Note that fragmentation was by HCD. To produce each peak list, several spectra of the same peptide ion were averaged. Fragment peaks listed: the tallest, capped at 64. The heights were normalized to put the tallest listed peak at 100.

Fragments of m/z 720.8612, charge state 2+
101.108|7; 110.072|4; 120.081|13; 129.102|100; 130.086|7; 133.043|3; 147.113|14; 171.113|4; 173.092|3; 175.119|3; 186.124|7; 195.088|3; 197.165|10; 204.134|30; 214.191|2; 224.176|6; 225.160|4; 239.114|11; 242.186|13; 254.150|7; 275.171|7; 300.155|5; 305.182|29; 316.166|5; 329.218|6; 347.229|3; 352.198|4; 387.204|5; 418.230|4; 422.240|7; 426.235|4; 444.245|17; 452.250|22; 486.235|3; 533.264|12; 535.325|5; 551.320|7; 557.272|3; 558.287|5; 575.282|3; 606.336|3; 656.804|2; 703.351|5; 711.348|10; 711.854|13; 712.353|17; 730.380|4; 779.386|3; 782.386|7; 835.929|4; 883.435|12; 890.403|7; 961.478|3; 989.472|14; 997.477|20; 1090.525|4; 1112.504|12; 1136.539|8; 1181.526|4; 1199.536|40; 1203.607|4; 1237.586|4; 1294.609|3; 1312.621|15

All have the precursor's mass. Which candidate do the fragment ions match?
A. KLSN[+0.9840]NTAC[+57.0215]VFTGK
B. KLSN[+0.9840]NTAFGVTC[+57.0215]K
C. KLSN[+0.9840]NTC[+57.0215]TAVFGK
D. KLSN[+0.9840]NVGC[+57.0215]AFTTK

KLSN[+0.9840]NTAC[+57.0215]VFTGK, option A. b and y ion matches: 21 for A, 15 for B, 16 for C and 12 for D.

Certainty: confident
Peak identities: y1 at 147.113, y2 at 204.134, y3 at 305.182, y4 at 452.250, y5 at 551.320, y6 at 711.348, y7 at 782.386, y8 at 883.435, y9 at 997.477, y10 at 1112.504, y11 at 1199.536, y12 at 1312.621, b2 at 242.186, b3 at 329.218, b4 at 444.245, b5 at 558.287, b8 at 890.403, b9 at 989.472, b10 at 1136.539, b11 at 1237.586, b12 at 1294.609, y1-H2O at 129.102, y1-NH3 at 130.086, y2-H2O at 186.124, y11-H2O at 1181.526, b2-H2O at 224.176, b2-NH3 at 225.160, b4-H2O at 426.235, b9-H2O²⁺ at 486.235, a1 at 101.108, a2 at 214.191, a9 at 961.478, parent-H2O²⁺ at 711.854, parent-NH3²⁺ at 712.353, int TA at 173.092, F immonium at 120.081, C(cam) immonium at 133.043